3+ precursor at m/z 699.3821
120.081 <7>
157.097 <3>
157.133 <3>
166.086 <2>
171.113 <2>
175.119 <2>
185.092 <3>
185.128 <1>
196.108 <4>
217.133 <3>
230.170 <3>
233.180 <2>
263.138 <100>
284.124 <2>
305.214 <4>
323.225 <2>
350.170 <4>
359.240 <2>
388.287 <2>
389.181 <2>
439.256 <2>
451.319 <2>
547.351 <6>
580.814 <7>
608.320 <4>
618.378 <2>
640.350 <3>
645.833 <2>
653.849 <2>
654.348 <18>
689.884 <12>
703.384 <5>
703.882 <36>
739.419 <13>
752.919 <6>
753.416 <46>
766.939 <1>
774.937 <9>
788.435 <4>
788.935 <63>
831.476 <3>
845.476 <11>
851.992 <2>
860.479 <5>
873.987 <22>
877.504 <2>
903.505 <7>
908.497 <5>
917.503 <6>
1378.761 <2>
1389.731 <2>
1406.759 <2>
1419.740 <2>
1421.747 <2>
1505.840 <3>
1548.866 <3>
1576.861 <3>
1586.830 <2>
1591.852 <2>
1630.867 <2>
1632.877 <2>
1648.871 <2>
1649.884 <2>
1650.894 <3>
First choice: (+304.21)-SSELRPGEFVVAIGSPF [near certain, 99%]
Molecular formula: C90[13C]7H151N21[15N]2O28; Precursor mass error: -1.4 ppm; Backbone bonds with an ion: 11 of 16; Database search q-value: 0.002; Protein match: Serine protease HTRA1 (HTRA1, Q92743); Residues whose order the peaks leave open: S1-E3, L4-R5, P6-E8
Identified fragments:
ion	m/z
immonium F	120.081
int(SP-CO)	157.097
int(AI-CO)	157.133
y1	166.086
int(VA)	171.113
int(SP)	185.092
int(AI)	185.128
y2	263.138
int(PGE)	284.124
tag ion	305.214
y3	350.170
y4-H2O	389.181
b5++	439.256
b8++	580.814
b3	608.320
b9-NH3++	645.833
b9++	654.348
b10++	703.882
b11++	753.416
b12++	788.935
b13++	845.476
b5-NH3	860.479
b14++	873.987
b5	877.504
b15-H2O++	908.497
b15++	917.503
a10	1378.761
b10-NH3	1389.731
b10	1406.759
a12	1548.866
b12	1576.861

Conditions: Sample from Homo sapiens. Digested with trypsin. Run on Orbitrap Exploris 480, fragmented with HCD.